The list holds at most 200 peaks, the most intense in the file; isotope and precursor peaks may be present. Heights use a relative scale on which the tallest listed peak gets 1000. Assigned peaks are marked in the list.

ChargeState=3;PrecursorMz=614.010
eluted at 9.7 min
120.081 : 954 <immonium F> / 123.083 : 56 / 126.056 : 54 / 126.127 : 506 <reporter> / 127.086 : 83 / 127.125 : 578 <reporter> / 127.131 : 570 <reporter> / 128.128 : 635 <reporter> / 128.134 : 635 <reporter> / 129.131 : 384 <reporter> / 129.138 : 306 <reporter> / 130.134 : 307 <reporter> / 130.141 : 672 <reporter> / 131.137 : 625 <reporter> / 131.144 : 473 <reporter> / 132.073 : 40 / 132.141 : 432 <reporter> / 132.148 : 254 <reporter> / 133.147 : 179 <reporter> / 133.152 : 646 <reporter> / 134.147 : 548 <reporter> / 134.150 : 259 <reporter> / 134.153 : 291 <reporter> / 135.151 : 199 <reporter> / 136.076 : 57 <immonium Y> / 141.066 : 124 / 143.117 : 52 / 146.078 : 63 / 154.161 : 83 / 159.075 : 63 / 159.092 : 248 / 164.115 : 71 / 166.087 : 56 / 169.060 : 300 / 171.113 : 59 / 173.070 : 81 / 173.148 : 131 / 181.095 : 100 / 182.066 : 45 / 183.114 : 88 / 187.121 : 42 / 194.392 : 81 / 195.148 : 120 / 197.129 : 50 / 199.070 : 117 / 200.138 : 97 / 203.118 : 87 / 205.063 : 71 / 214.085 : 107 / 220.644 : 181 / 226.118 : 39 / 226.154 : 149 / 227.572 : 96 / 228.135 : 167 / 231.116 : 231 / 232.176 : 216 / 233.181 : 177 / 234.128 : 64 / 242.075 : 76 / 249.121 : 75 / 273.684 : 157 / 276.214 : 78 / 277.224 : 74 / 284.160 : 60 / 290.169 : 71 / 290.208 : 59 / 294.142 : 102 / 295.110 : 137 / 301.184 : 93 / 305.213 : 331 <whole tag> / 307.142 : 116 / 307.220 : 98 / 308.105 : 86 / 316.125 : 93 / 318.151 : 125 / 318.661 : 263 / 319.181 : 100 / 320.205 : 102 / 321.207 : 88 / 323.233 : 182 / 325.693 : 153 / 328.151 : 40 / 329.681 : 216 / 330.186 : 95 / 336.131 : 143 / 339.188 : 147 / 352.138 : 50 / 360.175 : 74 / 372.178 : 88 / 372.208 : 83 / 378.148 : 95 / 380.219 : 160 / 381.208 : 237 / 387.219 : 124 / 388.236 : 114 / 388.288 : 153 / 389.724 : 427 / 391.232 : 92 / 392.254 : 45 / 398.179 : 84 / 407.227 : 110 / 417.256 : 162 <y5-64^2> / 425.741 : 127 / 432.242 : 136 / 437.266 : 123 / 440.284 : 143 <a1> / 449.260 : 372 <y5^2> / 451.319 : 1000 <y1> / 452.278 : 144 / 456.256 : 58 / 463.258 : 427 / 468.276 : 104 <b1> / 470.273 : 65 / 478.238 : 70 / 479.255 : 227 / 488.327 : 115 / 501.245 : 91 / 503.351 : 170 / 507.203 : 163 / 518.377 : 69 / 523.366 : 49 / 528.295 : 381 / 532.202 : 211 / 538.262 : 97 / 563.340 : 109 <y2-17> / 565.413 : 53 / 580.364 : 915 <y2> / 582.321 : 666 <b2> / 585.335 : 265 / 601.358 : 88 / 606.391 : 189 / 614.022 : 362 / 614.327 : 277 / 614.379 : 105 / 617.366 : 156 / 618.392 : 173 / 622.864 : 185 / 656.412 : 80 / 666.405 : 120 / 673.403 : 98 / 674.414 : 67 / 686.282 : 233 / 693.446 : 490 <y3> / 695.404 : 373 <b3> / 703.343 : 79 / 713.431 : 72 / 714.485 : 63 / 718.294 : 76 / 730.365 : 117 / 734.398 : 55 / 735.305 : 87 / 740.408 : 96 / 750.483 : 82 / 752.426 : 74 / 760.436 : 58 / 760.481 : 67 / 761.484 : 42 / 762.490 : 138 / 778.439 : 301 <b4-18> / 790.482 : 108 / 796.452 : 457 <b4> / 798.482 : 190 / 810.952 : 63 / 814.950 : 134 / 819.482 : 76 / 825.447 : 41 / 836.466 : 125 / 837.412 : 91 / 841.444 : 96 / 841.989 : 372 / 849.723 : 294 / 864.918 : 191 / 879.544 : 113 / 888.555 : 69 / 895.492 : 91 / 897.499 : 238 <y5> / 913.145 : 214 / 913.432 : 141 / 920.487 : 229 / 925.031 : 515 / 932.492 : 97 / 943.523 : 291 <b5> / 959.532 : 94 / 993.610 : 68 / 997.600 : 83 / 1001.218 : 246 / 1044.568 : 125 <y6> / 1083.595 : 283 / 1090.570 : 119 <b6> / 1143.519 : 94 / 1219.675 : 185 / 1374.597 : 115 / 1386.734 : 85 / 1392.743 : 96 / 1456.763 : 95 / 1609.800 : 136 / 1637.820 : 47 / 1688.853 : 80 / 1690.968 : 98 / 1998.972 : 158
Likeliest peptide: [TMTpro]-YNITFM[Oxidation]GLEK[TMTpro]
Conf.: confident, 99%
Mods: a TMTpro tag on the N-terminus, oxidation on M6 and a TMTpro tag on K10; Elemental formula: C72[13C]14H136N14[15N]4O23S; Intensity explained: 44%; Bond coverage: 9 of 9; Protein match: Histone deacetylase 11 (HDAC11, Q96DB2); Location: 24-33; Species: Homo sapiens; Observed mass: 1839.008 Da; Order not shown by the fragments: none

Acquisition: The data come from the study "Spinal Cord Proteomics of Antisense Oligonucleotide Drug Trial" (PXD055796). In terms of species, the sample is from Homo sapiens. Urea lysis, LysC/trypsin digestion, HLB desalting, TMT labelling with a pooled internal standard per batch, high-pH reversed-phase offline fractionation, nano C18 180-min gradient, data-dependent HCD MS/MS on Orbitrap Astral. Conditions of this sample: run type: fraction series; material: spinal cord tissue; extract: high-pH reversed-phase peptide fraction; fraction: 23. Proteins were cut into peptides with trypsin. MS2 spectra: HCD, acquired on Orbitrap Astral.